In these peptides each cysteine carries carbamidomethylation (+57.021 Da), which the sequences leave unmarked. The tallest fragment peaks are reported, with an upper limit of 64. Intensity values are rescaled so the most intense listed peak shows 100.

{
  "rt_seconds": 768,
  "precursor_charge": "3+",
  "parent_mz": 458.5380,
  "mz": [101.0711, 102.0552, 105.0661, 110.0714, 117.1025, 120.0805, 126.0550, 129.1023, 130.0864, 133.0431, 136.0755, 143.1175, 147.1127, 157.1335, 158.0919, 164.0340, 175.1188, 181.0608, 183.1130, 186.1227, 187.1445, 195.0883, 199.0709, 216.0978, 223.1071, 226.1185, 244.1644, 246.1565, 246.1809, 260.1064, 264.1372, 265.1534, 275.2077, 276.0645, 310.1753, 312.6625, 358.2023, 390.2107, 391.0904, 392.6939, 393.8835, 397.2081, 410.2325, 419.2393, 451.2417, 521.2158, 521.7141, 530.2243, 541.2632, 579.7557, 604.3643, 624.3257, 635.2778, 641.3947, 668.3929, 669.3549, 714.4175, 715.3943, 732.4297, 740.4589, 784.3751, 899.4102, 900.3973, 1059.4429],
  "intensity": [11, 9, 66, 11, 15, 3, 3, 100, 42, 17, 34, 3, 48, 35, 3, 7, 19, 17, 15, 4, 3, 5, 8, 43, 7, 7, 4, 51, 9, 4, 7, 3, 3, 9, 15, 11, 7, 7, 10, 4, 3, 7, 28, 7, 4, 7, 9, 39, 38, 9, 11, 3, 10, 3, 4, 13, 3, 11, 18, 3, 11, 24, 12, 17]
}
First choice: SQVCDDKGSSYK, confident
Modifications: only the fixed ones
Molecular formula: C55H88N16O23S
Cleavages seen: 9 of 11
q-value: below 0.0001
Neutral mass: 1372.592 Da
Peak labels: y1 147.1127, y2 310.1753, y3 397.2081, y5 541.2632, y6 669.3549, y7 784.3751, y7²⁺ 392.6939, y8 899.4102, y9 1059.4429, y9²⁺ 530.2243, y10²⁺ 579.7557, b2 216.0978, y1-H2O 129.1023, y1-NH3 130.0864, y9-H2O²⁺ 521.2158, y9-NH3²⁺ 521.7141, y11-NH3²⁺ 635.2778, b2-NH3 199.0709, int(CDD) 391.0904, imm. Q 101.0711, imm. C(cam) 133.0431, imm. Y 136.0755

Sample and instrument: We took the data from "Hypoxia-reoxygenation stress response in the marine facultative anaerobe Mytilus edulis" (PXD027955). Organism of origin: Mytilus edulis. Conditions of this sample: material: digestive gland mitochondria; extract: phosphoprotein enrichment; treatment: normoxic control. Proteins were subjected to digestion with trypsin. Instrument | Q Exactive.